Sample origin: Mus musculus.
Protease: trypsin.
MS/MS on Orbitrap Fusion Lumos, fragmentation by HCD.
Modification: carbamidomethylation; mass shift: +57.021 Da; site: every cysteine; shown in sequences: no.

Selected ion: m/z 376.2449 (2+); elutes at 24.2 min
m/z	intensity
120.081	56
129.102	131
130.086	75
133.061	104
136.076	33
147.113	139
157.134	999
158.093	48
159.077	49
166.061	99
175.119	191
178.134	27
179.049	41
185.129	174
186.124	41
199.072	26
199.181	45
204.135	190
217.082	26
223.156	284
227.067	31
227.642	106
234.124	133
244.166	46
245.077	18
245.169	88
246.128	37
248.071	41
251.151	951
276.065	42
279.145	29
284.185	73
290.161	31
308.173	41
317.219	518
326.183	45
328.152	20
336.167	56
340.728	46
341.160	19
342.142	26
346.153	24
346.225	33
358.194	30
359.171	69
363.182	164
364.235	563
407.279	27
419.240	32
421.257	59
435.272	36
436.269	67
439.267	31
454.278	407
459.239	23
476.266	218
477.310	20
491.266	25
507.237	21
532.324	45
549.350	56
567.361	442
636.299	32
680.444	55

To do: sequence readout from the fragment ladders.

Precursor m/z 376.2449 at 2+ works out to 750.475 Da neutral mass.

Stepping through the y ions from the C-terminus, beginning from water plus a proton (19.018):
y1 147.113: +128.095 = K
y2 204.135: +57.022 = G
y3 317.219: +113.084 = L/I
y4 454.278: +137.059 = H
y5 567.361: +113.083 = L/I
y6 680.444: +113.083 = L/I
Difference between MH+ and the last y ion: 71.04 = A

b series (read from the N-terminus; start 1.007, a proton):
b2 185.129: +184.122 = perhaps A + L/I (order unknown)
b4 435.272: +250.143 = perhaps H + L/I (order unknown)
Last b -> MH+ - H2O (whole peptide): 298.20 = a gap, not read here

AILHLGK matches; calculated mass 750.475 Da. Note that the steps do not separate L from I.

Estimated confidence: 0.99
Annotated peaks:
157.134  a2
251.151  int LH
364.235  int ILH
317.219  y3
567.361  y5
454.278  y4
223.156  int LH-CO
204.135  y2
185.129  b2
147.113  y1
129.102  y1-H2O
227.642  y4^2
130.086  y1-NH3
284.185  y5^2
436.269  y4-H2O
421.257  int LHLG
680.444  y6
340.728  y6^2
308.173  int HLG
186.124  y2-H2O
435.272  b4
407.279  a4